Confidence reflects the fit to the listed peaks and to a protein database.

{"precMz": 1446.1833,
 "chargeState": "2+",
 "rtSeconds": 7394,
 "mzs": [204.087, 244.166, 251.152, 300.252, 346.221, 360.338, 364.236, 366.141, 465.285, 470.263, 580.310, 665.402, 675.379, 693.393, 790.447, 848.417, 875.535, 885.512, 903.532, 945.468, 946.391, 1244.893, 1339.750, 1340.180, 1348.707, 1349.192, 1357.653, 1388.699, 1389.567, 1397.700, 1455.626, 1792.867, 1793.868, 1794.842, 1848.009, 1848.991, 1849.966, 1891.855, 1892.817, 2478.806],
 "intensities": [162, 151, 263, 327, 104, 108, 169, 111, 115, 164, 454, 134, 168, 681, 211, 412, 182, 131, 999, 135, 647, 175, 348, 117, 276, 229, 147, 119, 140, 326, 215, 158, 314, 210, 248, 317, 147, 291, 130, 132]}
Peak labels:
y2 +PK	244.166
y4 +PE	470.263
y8	946.391
b2 +HL	251.152
b3 +L	364.236
b4 +T	465.285
b5 +D	580.310
b6 +L	693.393
b7 +P	790.447
b8 +L	903.532
b12	1339.750
y8-H3PO4	848.417
b3-H2O	346.221
b6-H2O	675.379
b8-H2O	885.512
b18-H3PO4	1848.009
a6	665.402
a8	875.535
Best candidate: HLLTDLPLPPELPGGDLS(+79.97)PPDS(+79.97)PEPK (0.90)
Mods: phosphorylation on S18 and phosphorylation on S22 | Chemical formula: C124H197N29O46P2 | Theoretical neutral mass: 2890.3443 Da | Precursor error: +2.7 ppm | Matched intensity: 57% | Backbone bonds with an ion: 11 of 25 | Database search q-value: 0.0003 | Species: Homo sapiens

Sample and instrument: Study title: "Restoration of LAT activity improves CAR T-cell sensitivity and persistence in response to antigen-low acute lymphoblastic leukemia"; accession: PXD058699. The biological material was derived from Homo sapiens. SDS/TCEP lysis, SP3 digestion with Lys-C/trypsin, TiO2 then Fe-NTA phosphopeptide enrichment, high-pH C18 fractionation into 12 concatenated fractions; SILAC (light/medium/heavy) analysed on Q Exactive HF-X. Sample details: strain: Jurkat (CD22BBz CAR clone) co-incubated with NALM6; material: cells; time: 15 min co-incubation; extract: phosphopeptides (TiO2 and Fe-NTA enrichment); fraction: high pH fraction 5. Proteolysis: trypsin. Fragmentation was carried out by HCD, with Q Exactive HF-X as the instrument.